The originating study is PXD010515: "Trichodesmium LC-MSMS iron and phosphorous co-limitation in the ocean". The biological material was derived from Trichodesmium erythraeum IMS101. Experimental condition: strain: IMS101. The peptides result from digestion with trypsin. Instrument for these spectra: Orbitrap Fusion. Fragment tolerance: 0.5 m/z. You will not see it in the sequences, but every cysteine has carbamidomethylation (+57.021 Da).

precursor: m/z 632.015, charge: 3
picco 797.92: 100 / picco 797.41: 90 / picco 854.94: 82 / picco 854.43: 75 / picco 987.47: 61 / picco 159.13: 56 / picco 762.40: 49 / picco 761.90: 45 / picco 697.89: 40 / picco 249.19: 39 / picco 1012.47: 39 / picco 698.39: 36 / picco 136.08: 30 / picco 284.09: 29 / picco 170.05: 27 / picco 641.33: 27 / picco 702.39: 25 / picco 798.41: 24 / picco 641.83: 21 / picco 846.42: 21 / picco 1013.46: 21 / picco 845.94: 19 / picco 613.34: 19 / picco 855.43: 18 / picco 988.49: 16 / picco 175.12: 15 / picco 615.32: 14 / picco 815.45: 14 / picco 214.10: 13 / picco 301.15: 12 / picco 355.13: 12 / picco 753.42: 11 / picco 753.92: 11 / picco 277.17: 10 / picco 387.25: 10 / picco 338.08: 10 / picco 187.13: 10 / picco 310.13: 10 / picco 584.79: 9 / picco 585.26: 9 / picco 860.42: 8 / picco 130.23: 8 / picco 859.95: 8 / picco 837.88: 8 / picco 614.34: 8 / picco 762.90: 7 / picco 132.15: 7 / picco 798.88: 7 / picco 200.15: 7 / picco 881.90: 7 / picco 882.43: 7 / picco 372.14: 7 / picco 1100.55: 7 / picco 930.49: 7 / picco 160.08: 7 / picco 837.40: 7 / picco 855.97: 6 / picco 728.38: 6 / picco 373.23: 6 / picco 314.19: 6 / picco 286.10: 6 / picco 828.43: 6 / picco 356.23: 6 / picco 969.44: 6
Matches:
- WNAQILRPSNTPEIVR | 99%
Explained intensity: 41%
Source protein: Acetolactate synthase, large subunit (Tery_1928, Q113Z1)
Location: 124-139
Organism: Trichodesmium erythraeum
Stretches of unproven order: P8-S9, N10-E13, I14-V15
Peak labels:
picco 797.92: 100 = y14^2 / picco 797.41: 90 = unassigned / picco 854.94: 82 = y15^2 / picco 854.43: 75 = unassigned / picco 987.47: 61 = unassigned / picco 159.13: 56 = imm. W / picco 762.40: 49 = y13^2 / picco 761.90: 45 = unassigned / picco 697.89: 40 = y12^2 / picco 249.19: 39 = unassigned / picco 1012.47: 39 = y9 / picco 698.39: 36 = unassigned / picco 136.08: 30 = unassigned / picco 284.09: 29 = b2-NH3 / picco 170.05: 27 = unassigned / picco 641.33: 27 = b11^2 or y11^2 / picco 702.39: 25 = unassigned / picco 798.41: 24 = unassigned / picco 641.83: 21 = unassigned / picco 846.42: 21 = unassigned / picco 1013.46: 21 = y9 M+1 / picco 845.94: 19 = unassigned / picco 613.34: 19 = y5 or b5 / picco 855.43: 18 = unassigned / picco 988.49: 16 = unassigned / picco 175.12: 15 = y1 / picco 615.32: 14 = unassigned / picco 815.45: 14 = unassigned / picco 214.10: 13 = unassigned / picco 301.15: 12 = b2 / picco 355.13: 12 = b3-NH3 / picco 753.42: 11 = unassigned / picco 753.92: 11 = unassigned / picco 277.17: 10 = unassigned / picco 387.25: 10 = y3 / picco 338.08: 10 = unassigned / picco 187.13: 10 = unassigned / picco 310.13: 10 = unassigned / picco 584.79: 9 = y10^2 / picco 585.26: 9 = unassigned / picco 860.42: 8 = b15^2 / picco 130.23: 8 = unassigned / picco 859.95: 8 = unassigned / picco 837.88: 8 = unassigned / picco 614.34: 8 = unassigned / picco 762.90: 7 = unassigned / picco 132.15: 7 = unassigned / picco 798.88: 7 = unassigned / picco 200.15: 7 = unassigned / picco 881.90: 7 = unassigned / picco 882.43: 7 = b7 / picco 372.14: 7 = b3 / picco 1100.55: 7 = unassigned / picco 930.49: 7 = unassigned / picco 160.08: 7 = unassigned / picco 837.40: 7 = unassigned / picco 855.97: 6 = unassigned / picco 728.38: 6 = unassigned / picco 373.23: 6 = unassigned / picco 314.19: 6 = unassigned / picco 286.10: 6 = unassigned / picco 828.43: 6 = y7 / picco 356.23: 6 = unassigned / picco 969.44: 6 = unassigned